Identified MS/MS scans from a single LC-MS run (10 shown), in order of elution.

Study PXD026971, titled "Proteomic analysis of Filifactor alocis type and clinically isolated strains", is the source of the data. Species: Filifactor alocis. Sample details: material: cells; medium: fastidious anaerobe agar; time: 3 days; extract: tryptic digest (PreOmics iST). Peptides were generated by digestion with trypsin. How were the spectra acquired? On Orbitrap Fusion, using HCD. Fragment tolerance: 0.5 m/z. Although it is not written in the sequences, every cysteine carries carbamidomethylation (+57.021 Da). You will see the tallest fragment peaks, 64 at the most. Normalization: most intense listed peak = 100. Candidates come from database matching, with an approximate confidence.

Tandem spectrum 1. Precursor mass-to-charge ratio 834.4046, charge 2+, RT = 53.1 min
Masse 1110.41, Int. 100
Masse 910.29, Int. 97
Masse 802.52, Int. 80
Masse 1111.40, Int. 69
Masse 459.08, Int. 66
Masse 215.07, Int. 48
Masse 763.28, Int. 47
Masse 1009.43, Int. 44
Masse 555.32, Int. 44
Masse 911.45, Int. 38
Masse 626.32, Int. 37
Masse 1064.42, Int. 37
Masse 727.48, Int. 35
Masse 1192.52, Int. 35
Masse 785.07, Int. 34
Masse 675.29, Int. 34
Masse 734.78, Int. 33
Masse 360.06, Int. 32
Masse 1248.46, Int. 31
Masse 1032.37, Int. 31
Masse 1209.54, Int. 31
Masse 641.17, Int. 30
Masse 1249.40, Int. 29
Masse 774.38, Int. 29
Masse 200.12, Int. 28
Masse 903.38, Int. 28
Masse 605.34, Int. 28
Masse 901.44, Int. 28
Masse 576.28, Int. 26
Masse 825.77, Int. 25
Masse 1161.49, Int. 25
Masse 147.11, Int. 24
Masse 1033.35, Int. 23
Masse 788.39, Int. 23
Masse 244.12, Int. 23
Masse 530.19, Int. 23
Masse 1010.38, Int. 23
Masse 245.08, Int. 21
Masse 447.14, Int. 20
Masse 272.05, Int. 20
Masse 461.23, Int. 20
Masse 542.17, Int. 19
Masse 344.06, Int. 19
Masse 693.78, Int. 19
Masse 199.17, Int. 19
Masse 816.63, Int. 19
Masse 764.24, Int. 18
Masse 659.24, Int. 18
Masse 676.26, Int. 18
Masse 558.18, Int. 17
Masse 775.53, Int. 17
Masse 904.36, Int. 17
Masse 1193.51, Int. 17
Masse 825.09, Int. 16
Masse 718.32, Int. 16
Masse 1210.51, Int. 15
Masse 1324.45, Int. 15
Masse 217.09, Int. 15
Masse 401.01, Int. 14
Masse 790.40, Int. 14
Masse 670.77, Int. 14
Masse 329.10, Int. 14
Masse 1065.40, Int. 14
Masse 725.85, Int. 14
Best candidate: VDEDVTVFHAGTSYK
Match confidence: fairly high
Mass error: +6.5 ppm | Backbone bonds with an ion: 11 of 14 | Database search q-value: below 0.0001 | Source protein: Phosphoribosylamine--glycine ligase (purD, D6GSD6)
Interpreted peaks:
1110.41 → y10
910.29 → y8
1111.40 → y10 13C
459.08 → b4
215.07 → b2
763.28 → y7
1009.43 → y9
555.32 → y5
911.45 → y8 13C
626.32 → y6
727.48 → y13^2+
1192.52 → y11-17
785.07 → y14^2+
1209.54 → y11
641.17 → b6-18
605.34 → y11^2+
147.11 → y1
530.19 → a5
1010.38 → y9 13C
344.06 → b3
764.24 → y7 13C
659.24 → b6
558.18 → b5
1193.51 → y11-17 13C
1210.51 → y11 13C
1324.45 → y12

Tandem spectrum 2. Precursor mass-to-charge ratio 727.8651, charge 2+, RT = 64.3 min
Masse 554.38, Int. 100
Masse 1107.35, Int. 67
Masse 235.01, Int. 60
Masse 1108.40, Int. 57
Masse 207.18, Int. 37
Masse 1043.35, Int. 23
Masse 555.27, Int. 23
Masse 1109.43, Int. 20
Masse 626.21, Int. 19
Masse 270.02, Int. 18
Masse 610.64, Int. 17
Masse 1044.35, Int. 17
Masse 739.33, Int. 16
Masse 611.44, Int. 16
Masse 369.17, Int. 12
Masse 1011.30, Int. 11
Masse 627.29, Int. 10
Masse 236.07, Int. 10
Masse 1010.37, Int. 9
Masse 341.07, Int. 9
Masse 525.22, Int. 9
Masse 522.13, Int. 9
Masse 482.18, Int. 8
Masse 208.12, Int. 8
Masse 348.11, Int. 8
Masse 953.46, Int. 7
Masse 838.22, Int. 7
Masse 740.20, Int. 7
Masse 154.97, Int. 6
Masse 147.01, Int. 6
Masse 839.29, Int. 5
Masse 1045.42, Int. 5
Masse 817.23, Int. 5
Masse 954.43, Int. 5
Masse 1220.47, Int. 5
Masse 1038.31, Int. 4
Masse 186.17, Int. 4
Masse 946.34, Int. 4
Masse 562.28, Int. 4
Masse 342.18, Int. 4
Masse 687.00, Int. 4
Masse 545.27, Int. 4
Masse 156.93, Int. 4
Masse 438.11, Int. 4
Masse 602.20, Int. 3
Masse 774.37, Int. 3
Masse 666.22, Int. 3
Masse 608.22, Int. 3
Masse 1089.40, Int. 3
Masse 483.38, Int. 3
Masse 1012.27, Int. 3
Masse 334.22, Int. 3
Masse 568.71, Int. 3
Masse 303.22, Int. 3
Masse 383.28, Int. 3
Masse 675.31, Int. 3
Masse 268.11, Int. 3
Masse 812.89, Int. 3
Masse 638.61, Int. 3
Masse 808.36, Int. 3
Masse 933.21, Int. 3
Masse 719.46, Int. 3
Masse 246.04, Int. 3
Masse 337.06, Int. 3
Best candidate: AYLPGDVLTSM(ox)SGK
Match confidence: high
Mass error: +2.3 ppm | Backbone bonds with an ion: 9 of 13 | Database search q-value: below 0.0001 | Source protein: Probable cytosol aminopeptidase (pepA, D6GTC0)
Interpreted peaks:
554.38 → y11^2+
1107.35 → y11
235.01 → b2
1108.40 → y11 13C
207.18 → a2
626.21 → y6
610.64 → y12^2+
739.33 → y7
627.29 → y6 13C
1010.37 → y10
525.22 → y5
348.11 → b3
953.46 → y9
740.20 → y7 13C
147.01 → y1
954.43 → y9 13C
1220.47 → y12
438.11 → y4
608.22 → y6-18
1089.40 → y11-18

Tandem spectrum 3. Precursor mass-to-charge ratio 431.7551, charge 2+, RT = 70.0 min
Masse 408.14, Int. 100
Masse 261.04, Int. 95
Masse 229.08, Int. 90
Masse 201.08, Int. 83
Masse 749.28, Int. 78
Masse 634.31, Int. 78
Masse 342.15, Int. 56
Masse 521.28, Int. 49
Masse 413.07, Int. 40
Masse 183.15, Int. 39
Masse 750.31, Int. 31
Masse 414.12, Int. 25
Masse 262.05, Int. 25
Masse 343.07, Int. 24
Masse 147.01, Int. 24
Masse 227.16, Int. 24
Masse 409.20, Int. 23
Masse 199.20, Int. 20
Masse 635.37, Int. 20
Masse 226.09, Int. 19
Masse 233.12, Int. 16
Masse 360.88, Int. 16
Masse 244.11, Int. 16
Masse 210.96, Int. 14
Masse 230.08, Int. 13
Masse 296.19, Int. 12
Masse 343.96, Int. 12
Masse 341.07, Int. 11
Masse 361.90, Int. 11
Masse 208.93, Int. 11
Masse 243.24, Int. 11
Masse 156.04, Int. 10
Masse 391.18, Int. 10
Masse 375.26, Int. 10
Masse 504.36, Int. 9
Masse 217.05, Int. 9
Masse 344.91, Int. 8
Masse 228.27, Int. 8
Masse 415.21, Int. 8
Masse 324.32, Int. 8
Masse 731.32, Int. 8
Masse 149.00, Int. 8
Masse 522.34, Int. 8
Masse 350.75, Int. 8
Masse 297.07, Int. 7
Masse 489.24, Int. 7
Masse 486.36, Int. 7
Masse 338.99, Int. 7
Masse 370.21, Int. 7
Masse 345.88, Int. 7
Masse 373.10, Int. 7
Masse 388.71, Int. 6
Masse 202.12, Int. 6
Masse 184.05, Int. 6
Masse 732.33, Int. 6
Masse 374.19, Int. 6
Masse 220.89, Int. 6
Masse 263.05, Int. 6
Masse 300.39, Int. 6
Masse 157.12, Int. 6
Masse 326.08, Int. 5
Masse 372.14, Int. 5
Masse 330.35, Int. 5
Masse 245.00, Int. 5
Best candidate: LDLLFNK
Match confidence: high
Mass error: -0.4 ppm | Backbone bonds with an ion: 6 of 6 | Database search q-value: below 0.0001 | Source protein: Phosphodiester glycosidase domain-containing protein (HMPREF0389_01367, D6GTC9)
Interpreted peaks:
408.14 → y3
261.04 → y2
229.08 → b2
201.08 → a2
749.28 → y6
634.31 → y5
342.15 → b3
521.28 → y4
750.31 → y6 13C
147.01 → y1
409.20 → y3 13C
635.37 → y5 13C
210.96 → b2-18
375.26 → y6^2+
731.32 → y6-18
522.34 → y4 13C

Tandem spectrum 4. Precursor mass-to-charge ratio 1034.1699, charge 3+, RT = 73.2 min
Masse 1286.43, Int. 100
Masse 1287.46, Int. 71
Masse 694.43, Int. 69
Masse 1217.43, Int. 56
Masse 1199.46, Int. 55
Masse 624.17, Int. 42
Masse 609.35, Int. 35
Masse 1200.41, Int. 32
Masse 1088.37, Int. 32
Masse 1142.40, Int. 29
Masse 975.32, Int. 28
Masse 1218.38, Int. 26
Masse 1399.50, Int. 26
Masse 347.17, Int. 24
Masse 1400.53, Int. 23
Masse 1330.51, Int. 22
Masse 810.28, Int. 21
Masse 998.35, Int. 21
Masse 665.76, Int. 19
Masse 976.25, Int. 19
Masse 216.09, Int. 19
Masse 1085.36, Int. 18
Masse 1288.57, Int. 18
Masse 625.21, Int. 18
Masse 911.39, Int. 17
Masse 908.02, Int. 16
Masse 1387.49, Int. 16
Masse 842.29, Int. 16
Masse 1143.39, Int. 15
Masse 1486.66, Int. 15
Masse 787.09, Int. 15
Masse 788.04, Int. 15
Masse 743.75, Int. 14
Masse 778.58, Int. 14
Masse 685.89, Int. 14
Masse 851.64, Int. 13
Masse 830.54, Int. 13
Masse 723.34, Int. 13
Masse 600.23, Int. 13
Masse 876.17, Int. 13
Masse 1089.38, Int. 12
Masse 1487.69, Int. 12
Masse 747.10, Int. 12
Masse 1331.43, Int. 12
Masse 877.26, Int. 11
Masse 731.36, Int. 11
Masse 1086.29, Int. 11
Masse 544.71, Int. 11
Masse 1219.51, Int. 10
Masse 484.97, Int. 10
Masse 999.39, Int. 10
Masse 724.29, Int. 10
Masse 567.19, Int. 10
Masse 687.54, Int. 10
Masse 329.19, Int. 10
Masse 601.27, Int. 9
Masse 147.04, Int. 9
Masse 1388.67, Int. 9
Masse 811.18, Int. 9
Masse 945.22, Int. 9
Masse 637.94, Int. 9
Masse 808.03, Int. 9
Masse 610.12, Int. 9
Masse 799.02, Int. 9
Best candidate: ESASSREEVLEIGVSQISGGSSTSVGGYAEK
Match confidence: high
Mass error: +1.1 ppm | Backbone bonds with an ion: 21 of 30 | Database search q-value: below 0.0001 | Source protein: Iron-only hydrogenase maturation rSAM protein HydG (hydG, D6GSQ0)
Interpreted peaks:
1286.43 → y14
1287.46 → y14 13C
694.43 → b13^2+
1217.43 → b11
1199.46 → y13
624.17 → y6
609.35 → b11^2+
1200.41 → y13 13C
1088.37 → b10
1142.40 → y12
975.32 → b9
1218.38 → b11 13C
1399.50 → y15
347.17 → y3
1400.53 → y15 13C
1330.51 → b12
810.28 → y8
998.35 → y10
665.76 → b12^2+
976.25 → b9 13C
1085.36 → y11
625.21 → y6 13C
911.39 → y9
908.02 → b17^2+
1387.49 → b13
842.29 → b16-18^2+
1143.39 → y12 13C
1486.66 → b14
743.75 → b14^2+
851.64 → b16^2+
723.34 → y7
876.17 → b8
1089.38 → b10 13C
1487.69 → b14 13C
747.10 → b7
1331.43 → b12 13C
1086.29 → y11 13C
544.71 → b10^2+
999.39 → y10 13C
567.19 → y5
147.04 → y1
1388.67 → b13 13C
811.18 → y8 13C
808.03 → y17^2+

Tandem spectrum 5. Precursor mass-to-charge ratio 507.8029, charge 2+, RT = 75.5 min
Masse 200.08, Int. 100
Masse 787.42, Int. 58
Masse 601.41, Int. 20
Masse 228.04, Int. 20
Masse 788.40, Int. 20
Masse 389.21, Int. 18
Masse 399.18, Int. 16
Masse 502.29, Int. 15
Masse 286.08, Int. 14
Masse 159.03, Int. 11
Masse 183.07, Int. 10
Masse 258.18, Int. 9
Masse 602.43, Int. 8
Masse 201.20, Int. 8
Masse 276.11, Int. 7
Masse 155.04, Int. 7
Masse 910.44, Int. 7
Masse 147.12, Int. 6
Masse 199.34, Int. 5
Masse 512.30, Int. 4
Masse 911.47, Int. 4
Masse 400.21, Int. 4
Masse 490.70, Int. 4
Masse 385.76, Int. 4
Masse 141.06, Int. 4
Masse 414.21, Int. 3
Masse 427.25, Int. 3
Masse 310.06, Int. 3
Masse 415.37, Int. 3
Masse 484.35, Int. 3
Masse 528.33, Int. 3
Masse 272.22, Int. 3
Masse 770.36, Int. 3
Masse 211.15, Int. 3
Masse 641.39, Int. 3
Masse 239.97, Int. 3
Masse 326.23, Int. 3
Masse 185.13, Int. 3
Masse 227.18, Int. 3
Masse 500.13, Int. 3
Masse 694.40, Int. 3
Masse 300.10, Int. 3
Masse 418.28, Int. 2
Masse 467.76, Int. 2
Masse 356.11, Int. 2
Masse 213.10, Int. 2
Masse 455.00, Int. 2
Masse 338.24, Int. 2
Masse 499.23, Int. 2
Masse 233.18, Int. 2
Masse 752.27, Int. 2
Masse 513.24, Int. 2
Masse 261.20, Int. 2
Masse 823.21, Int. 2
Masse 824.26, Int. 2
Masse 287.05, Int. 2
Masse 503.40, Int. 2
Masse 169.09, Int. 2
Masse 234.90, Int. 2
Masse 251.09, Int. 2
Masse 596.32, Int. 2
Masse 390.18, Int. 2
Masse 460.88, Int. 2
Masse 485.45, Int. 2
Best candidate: NIWVIIEK
Match confidence: high
Mass error: +0.3 ppm | Backbone bonds with an ion: 6 of 7 | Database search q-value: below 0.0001 | Source protein: Electron transfer flavoprotein FAD-binding domain protein (etfA, D6GU06)
Interpreted peaks:
200.08 → a2
787.42 → y6
601.41 → y5
228.04 → b2
788.40 → y6 13C
389.21 → y3
502.29 → y4
159.03 → Imm-W
258.18 → y2-18
602.43 → y5 13C
276.11 → y2
147.12 → y1
414.21 → b3
484.35 → y4-18
211.15 → b2-17
503.40 → y4 13C
390.18 → y3 13C

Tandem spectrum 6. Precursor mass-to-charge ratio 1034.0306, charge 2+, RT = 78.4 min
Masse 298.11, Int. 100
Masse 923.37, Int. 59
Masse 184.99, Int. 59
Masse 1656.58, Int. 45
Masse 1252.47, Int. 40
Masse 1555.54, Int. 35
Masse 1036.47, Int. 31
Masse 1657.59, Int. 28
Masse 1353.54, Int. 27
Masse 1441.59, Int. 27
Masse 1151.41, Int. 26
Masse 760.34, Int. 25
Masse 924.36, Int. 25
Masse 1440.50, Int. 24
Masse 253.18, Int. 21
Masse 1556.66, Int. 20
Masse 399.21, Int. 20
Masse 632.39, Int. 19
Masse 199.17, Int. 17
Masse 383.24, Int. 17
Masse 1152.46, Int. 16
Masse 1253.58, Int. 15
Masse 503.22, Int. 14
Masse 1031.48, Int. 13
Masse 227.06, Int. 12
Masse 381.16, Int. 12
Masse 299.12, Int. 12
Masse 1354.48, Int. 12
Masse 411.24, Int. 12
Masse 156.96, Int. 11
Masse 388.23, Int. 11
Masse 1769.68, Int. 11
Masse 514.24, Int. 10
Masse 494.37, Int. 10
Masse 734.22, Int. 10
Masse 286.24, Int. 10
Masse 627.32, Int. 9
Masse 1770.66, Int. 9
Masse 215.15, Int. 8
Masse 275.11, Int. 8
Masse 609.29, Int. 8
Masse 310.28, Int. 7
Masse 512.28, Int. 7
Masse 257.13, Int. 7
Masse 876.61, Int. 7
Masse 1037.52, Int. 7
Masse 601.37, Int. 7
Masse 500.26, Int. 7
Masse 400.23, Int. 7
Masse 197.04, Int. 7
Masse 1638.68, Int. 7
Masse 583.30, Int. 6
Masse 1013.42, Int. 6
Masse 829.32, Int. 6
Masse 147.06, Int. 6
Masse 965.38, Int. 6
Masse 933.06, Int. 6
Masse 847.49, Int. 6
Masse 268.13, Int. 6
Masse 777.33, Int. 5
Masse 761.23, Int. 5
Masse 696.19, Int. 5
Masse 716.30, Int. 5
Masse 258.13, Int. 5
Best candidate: IAIITDSTTDIYQEDLQK
Match confidence: high
Mass error: +2.3 ppm | Backbone bonds with an ion: 16 of 17 | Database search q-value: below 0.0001 | Source protein: EDD domain protein, DegV family (HMPREF0389_01363, D6GTC5)
Interpreted peaks:
298.11 → b3
923.37 → y7
184.99 → b2
1656.58 → y14
1252.47 → y10
1555.54 → y13
1036.47 → y8
1657.59 → y14 13C
1353.54 → y11
1441.59 → y12 13C
1151.41 → y9
760.34 → y6
924.36 → y7 13C
1440.50 → y12
1556.66 → y13 13C
632.39 → y5
383.24 → a4
1152.46 → y9 13C
1253.58 → y10 13C
503.22 → y4
1031.48 → b10
1354.48 → y11 13C
411.24 → b4
156.96 → a2
388.23 → y3
1769.68 → y15
494.37 → b5-18
627.32 → b6
1770.66 → y15 13C
275.11 → y2
609.29 → b6-18
512.28 → b5
257.13 → y2-18
1037.52 → y8 13C
1638.68 → y14-18
1013.42 → b10-18
829.32 → y14^2+
147.06 → y1
933.06 → y16-18^2+
761.23 → y6 13C
696.19 → b7-18

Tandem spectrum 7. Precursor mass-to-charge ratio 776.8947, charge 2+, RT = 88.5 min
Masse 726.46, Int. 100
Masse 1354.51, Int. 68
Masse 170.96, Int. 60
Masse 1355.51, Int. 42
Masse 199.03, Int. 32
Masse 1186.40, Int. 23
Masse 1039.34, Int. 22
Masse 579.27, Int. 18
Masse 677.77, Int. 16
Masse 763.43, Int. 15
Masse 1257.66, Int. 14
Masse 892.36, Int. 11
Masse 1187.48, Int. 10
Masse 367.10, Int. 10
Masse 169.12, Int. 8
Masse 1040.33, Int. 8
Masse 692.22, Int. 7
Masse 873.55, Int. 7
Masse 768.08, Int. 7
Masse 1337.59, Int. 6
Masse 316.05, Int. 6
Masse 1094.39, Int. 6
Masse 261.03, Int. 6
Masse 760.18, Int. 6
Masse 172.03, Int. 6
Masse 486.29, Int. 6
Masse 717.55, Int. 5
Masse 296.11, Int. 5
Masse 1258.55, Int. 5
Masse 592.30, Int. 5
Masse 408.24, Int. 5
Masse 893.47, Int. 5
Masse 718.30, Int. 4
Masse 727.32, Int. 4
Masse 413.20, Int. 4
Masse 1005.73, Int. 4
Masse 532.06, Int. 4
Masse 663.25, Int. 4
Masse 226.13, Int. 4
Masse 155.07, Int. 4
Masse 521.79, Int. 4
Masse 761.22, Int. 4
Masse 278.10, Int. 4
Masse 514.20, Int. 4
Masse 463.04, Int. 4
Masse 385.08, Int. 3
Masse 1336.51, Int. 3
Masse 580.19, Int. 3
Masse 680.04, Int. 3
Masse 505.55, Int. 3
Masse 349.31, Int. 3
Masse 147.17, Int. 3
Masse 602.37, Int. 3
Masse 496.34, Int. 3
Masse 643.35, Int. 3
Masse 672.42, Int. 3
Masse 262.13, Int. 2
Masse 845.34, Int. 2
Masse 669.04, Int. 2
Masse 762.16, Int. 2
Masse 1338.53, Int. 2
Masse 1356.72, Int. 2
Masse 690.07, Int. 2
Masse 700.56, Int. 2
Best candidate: TPPAFFEALGNFNK
Match confidence: high
Mass error: +1.7 ppm | Backbone bonds with an ion: 12 of 13 | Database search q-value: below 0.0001 | Source protein: Aminotransferase (HMPREF0389_00493, D6GSD5)
Interpreted peaks:
726.46 → y13^2+
1354.51 → y12
170.96 → a2
1355.51 → y12 13C
199.03 → b2
1186.40 → y10
1039.34 → y9
579.27 → y5
677.77 → y12^2+
763.43 → y7
1257.66 → y11
892.36 → y8
1187.48 → y10 13C
367.10 → b4
1040.33 → y9 13C
692.22 → y6
1337.59 → y12-17
261.03 → y2
486.29 → a5
296.11 → b3
1258.55 → y11 13C
408.24 → y3
893.47 → y8 13C
278.10 → b3-18
514.20 → b5
1336.51 → y12-18
580.19 → y5 13C
147.17 → y1
496.34 → b5-18
643.35 → b6-18
1338.53 → y12-17 13C

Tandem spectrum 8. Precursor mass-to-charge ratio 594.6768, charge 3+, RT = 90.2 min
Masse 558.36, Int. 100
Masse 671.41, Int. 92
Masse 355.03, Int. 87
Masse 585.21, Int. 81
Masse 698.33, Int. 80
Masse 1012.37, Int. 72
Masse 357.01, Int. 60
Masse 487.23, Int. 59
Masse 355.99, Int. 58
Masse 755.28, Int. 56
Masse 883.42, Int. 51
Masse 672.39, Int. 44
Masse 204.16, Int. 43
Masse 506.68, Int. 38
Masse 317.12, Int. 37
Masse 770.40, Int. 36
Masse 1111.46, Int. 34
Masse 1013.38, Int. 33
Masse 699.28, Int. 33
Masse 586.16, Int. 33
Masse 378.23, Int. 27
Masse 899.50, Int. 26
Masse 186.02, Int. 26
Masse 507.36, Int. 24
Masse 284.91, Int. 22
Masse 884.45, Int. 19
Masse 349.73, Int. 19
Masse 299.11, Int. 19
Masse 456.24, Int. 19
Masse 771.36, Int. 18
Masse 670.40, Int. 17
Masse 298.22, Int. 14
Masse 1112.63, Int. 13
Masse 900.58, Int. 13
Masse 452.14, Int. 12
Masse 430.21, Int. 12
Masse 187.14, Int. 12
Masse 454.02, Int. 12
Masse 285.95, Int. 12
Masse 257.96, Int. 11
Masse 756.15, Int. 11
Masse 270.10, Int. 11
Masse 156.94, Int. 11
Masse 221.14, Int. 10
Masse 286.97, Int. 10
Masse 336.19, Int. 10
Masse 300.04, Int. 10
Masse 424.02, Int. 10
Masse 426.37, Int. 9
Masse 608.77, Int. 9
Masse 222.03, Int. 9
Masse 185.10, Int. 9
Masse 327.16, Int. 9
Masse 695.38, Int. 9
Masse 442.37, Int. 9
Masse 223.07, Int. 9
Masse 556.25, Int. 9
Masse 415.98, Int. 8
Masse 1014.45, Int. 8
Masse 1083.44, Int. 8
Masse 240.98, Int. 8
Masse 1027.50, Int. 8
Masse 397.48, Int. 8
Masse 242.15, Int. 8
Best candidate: RLADELGQEVIAGLIGK
Match confidence: high
Mass error: +2.2 ppm | Backbone bonds with an ion: 13 of 16 | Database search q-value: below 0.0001 | Source protein: Electron transfer flavoprotein FAD-binding domain protein (etfA, D6GPW9)
Interpreted peaks:
558.36 → y6
671.41 → y7
585.21 → b5
698.33 → b6
1012.37 → b9
487.23 → y5
755.28 → b7
883.42 → b8
672.39 → y7 13C
204.16 → y2
506.68 → b9^2+
317.12 → y3
770.40 → y8
1111.46 → b10
1013.38 → b9 13C
699.28 → b6 13C
586.16 → b5 13C
378.23 → b7^2+
899.50 → y9
186.02 → y2-18
884.45 → b8 13C
349.73 → b6^2+
299.11 → y3-18
456.24 → b4
771.36 → y8 13C
1112.63 → b10 13C
900.58 → y9 13C
430.21 → y4
756.15 → b7 13C
270.10 → b2
336.19 → y7^2+
442.37 → b8^2+
556.25 → b10^2+
1027.50 → y10

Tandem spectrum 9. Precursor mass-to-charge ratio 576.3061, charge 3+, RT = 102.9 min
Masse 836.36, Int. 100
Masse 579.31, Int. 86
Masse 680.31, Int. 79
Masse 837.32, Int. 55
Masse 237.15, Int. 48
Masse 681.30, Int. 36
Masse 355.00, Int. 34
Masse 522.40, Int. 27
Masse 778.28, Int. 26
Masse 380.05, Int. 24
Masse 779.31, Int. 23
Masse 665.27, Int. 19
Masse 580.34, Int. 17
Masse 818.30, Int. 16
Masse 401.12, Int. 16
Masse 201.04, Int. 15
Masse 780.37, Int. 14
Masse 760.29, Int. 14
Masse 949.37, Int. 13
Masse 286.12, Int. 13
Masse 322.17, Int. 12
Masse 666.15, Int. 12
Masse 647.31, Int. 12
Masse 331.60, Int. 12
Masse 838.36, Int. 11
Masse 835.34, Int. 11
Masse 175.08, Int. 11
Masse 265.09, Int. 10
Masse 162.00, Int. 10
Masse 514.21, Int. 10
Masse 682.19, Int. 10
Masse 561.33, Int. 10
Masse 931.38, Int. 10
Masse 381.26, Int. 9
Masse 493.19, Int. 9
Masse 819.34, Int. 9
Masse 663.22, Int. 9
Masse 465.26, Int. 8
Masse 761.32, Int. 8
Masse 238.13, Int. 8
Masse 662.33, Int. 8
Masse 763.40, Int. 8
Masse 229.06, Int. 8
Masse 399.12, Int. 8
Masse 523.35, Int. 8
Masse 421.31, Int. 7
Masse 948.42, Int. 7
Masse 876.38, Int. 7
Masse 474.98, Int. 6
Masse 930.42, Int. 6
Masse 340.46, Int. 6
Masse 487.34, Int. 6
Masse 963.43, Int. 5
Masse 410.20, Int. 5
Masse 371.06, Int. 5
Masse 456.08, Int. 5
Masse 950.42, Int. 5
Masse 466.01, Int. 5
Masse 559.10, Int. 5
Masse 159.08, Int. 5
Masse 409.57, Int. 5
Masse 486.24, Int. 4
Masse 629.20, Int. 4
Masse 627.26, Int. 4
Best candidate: TYDIGDIIGVTGTVFR
Match confidence: high
Mass error: +1.6 ppm | Backbone bonds with an ion: 13 of 15 | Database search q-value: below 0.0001 | Source protein: Lysine--tRNA ligase (lysS, D6GRE2)
Interpreted peaks:
836.36 → y8
579.31 → y5
680.31 → y6
837.32 → y8 13C
237.15 → a2
681.30 → y6 13C
522.40 → y4
778.28 → b7
380.05 → b3
665.27 → b6
580.34 → y5 13C
760.29 → b7-18
949.37 → y9
322.17 → y2
175.08 → y1
265.09 → b2
561.33 → y5-18
493.19 → b4
663.22 → y6-17
761.32 → b7-18 13C
662.33 → y6-18
523.35 → y4 13C
421.31 → y3
948.42 → b9
930.42 → b9-18
950.42 → y9 13C

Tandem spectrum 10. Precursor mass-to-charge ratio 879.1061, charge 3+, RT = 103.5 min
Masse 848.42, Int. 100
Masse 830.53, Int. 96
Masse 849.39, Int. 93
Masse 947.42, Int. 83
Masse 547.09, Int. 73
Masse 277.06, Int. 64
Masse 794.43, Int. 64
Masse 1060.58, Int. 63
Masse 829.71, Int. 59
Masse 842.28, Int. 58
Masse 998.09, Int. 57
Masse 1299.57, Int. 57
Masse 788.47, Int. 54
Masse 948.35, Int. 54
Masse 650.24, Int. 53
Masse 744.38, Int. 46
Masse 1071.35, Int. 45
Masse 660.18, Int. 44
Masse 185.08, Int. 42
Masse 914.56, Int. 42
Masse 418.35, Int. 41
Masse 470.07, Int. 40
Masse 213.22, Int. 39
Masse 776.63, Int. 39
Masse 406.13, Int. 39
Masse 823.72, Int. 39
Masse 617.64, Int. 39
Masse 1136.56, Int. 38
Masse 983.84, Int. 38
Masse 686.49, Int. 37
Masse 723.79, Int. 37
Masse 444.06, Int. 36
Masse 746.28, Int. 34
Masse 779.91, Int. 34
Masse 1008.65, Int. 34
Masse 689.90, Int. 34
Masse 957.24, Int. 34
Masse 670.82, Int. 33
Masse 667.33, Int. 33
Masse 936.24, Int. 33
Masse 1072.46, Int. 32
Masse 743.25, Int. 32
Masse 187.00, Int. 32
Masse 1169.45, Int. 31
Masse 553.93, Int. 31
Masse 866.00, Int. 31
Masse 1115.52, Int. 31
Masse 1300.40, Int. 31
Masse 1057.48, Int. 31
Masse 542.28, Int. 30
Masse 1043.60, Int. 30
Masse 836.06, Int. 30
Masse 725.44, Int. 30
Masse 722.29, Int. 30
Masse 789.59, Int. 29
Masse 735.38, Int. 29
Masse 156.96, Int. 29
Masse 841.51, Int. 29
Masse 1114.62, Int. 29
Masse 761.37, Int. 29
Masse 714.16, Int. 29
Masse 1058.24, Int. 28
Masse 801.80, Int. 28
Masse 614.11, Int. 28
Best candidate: IVLTDENGNDVEFELVSTLEVDGK
Match confidence: high
Mass error: +2.0 ppm | Backbone bonds with an ion: 13 of 23 | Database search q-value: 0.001 | Source protein: UPF0473 protein HMPREF0389_00965 (HMPREF0389_00965, D6GQJ0)
Interpreted peaks:
848.42 → y8
947.42 → y9
547.09 → y5
1060.58 → y10
842.28 → b8
1299.57 → b12
788.47 → b14^2+
948.35 → y9 13C
650.24 → b12^2+
1071.35 → b10
660.18 → y6
185.08 → a2
418.35 → y4
213.22 → b2
723.79 → b13^2+
1072.46 → b10 13C
1300.40 → b12 13C
542.28 → b5
761.37 → y7